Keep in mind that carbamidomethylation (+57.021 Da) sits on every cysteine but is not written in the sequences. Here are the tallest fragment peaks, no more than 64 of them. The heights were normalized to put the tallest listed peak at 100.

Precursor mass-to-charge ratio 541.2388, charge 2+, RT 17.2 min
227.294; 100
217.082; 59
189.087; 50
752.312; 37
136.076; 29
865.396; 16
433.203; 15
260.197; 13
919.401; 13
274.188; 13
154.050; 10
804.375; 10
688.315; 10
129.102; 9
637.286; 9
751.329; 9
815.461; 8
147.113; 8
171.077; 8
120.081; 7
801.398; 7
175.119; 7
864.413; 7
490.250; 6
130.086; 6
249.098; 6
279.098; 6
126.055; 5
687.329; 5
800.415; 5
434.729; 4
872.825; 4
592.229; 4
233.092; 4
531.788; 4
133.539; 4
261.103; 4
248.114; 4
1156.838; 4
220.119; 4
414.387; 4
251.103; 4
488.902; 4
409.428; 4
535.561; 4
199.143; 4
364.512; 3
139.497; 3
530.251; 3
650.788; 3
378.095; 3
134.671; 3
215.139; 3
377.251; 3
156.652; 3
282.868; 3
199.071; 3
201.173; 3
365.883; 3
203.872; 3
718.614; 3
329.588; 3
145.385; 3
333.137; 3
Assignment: SEIDM[+15.9949]N[+0.9840]DIK
Assignment confidence: 95%
Formula: C43H72N10O20S
Error: -1.3 ppm
Share of listed intensity explained: 42%
Bond coverage: 6 of 8
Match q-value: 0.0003
Protein: Annexin A1 (ANXA1, P04083)
Peak assignments: 129.102: y1-18, 130.086: y1-17, 147.113: y1, 189.087: a2, 199.071: b2-18, 217.082: b2, 260.197: y2, 378.095: int DM[+15.9949]N[+0.9840], 433.203: y7(2+), 490.250: y4, 592.229: b5, 637.286: y5, 688.315: y6-64, 752.312: y6, 801.398: y7-64, 865.396: y7

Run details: Source species: Homo sapiens. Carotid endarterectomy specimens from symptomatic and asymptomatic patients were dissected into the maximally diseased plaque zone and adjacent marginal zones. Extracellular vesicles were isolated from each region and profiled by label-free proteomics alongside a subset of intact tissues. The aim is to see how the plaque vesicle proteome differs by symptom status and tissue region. Protein digestion was performed with trypsin. Fragment spectra were generated by HCD and measured on Orbitrap Exploris 480.